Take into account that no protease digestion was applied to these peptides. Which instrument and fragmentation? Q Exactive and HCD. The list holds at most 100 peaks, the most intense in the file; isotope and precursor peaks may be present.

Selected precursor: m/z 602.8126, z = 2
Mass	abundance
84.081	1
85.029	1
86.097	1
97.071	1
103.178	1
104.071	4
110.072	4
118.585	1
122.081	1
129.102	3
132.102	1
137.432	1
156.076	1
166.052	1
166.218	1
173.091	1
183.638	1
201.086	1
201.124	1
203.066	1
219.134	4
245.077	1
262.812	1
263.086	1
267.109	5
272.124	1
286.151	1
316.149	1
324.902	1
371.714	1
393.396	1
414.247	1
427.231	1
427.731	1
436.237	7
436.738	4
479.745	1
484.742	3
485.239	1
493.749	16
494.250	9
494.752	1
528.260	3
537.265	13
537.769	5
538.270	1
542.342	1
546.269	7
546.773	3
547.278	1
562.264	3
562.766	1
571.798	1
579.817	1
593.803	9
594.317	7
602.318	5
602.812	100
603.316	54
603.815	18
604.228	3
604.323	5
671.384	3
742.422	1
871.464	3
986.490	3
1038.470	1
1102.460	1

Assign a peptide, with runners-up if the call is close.
1. REKKEAEDSL - 0.99

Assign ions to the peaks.
132.102: y1, 219.134: y2, 286.151: b2, 414.247: b3, 542.342: b4, 671.384: b5, 742.422: b6, 371.714: b6^2, 871.464: b7, 436.237: b7^2, 986.490: b8, 493.749: b8^2, 537.265: b9^2, 201.124: y2-18, 316.149: y3-18, 427.231: b7-18^2, 484.742: b8-18^2, 528.260: b9-18^2, 593.803: precursor-18^2, 602.812: precursor^2, 173.091: int(EA-28), 201.086: int(EA), 203.066: int(DS), 245.077: int(ED), 84.081: immonium K-17, 86.097: immonium L/I, 427.731: b7-18^2+i, 436.738: b7^2+i, 494.250: b8^2+i, 494.752: b8^2+2i, 537.769: b9^2+i, 538.270: b9^2+2i, 603.316: precursor^2+i, 603.815: precursor^2+2i

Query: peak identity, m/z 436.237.
It is b7^2 at m/z 436.237: the first 7 residues (REKKEAE), charge 2+.

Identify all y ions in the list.
y1 and y2.

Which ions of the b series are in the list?
b2, b3, b4, b5, b6, b7, b8 and b9.